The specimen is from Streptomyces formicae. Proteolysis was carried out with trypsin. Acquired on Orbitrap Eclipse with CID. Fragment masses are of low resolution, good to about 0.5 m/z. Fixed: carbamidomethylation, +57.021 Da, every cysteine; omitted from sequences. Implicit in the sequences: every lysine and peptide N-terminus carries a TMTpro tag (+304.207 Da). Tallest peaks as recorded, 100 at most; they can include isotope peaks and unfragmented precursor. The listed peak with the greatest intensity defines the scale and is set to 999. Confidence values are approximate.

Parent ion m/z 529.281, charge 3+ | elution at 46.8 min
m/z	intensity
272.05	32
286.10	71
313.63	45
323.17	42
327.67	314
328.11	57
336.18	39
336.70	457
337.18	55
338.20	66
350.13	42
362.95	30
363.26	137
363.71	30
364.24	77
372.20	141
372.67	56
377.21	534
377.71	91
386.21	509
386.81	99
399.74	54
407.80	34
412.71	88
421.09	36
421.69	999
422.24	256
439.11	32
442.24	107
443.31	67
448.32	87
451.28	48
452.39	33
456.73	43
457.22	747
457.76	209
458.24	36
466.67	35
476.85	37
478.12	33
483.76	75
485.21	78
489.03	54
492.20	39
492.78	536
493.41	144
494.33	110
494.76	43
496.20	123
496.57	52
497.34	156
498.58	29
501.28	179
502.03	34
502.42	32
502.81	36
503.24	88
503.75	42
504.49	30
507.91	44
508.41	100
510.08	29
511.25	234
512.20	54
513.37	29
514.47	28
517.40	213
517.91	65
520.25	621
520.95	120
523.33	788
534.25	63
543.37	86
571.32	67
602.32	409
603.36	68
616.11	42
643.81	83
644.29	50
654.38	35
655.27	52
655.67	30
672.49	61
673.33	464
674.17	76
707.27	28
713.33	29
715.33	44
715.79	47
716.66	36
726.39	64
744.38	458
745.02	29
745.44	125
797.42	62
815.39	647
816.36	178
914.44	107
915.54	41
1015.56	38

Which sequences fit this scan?
HETVAAATYYR
Conf.: 99%
Also possible: none found

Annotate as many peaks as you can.
b3++ 336.70, y2+ 338.20, y6++ 372.67, b4++ 386.21, b5-H2O++ 412.71, b5++ 421.69, b1+ 442.24, b6-H2O++ 448.32, b6++ 457.22, b7++ 492.78, y3+ 501.28, y9++ 508.41, prec-H2O+++ 523.33, a2+ or b8++ 543.37, b2+ 571.32, y4+ 602.32, y4+ M+1 603.36, b3-H2O+ 654.38, y5+ 673.33, y5+ M+1 674.17, y6+ 744.38, y7+ 815.39, y7+ M+1 816.36, y8+ 914.44, y8+ M+1 915.54, y9+ 1015.56

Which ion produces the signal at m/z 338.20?
m/z: 338.20 | Ion: y2+ | Description: the last 2 residues (YR), charge 1+

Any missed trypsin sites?
No.

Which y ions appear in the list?
y2, y3, y4, y5, y6, y7, y8 and y9.

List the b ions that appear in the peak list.
b1, b2, b3, b4, b5, b6 and b7.